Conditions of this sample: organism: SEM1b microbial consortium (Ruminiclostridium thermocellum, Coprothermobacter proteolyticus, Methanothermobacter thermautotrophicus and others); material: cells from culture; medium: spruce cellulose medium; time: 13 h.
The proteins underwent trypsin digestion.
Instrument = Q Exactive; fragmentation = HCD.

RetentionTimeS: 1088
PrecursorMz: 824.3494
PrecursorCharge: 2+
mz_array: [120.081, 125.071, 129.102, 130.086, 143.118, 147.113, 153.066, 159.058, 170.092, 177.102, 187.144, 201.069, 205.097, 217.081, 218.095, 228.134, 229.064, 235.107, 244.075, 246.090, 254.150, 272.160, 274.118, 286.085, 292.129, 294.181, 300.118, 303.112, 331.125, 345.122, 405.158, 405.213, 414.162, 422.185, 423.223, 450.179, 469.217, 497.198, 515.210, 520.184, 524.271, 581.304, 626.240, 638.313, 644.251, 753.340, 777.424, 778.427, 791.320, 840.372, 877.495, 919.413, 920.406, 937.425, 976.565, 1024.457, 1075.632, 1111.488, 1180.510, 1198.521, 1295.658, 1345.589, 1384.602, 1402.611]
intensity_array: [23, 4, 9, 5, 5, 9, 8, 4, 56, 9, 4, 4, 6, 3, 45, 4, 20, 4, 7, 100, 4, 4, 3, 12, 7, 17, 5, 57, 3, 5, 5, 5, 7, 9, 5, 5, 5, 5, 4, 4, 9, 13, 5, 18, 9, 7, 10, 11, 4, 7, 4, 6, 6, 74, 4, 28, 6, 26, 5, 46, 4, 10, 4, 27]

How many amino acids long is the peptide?
It contains 15 residues.

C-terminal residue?
Residue: lysine (K).

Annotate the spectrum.
  147.113 y1
  294.181 y2
  423.223 y3
  524.271 y4
  638.313 y5
  753.340 y6
  840.372 y7
  937.425 y8
  469.217 y8++
  1024.457 y9
  1111.488 y10
  1198.521 y11
  1345.589 y12
  1402.611 y13
  246.090 b2
  303.112 b3
  450.179 b4
  129.102 y1-H2O
  130.086 y1-NH3
  405.213 y3-H2O
  919.413 y8-H2O
  920.406 y8-NH3
  1180.510 y11-H2O
  1384.602 y13-H2O
  229.064 b2-NH3
  286.085 b3-NH3
  520.184 b5-NH3
  218.095 a2
  422.185 a4
  177.102 int. GF-CO
  205.097 int. GF
  235.107 int. FS
  274.118 int. GFS-H2O
  292.129 int. GFS
  300.118 int. PSD
  331.125 int. DNT
  414.162 int. PSDN
  515.210 int. PSDNT
  644.251 int. PSDNTE
  120.081 imm F

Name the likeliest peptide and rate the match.
NMGFSSSPSDNTEFK
ID confidence: 0.99
Also possible: none in contention

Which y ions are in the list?
y1, y2, y3, y4, y5, y6, y7, y8, y9, y10, y11, y12 and y13.

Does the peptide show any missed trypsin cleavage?
It has none.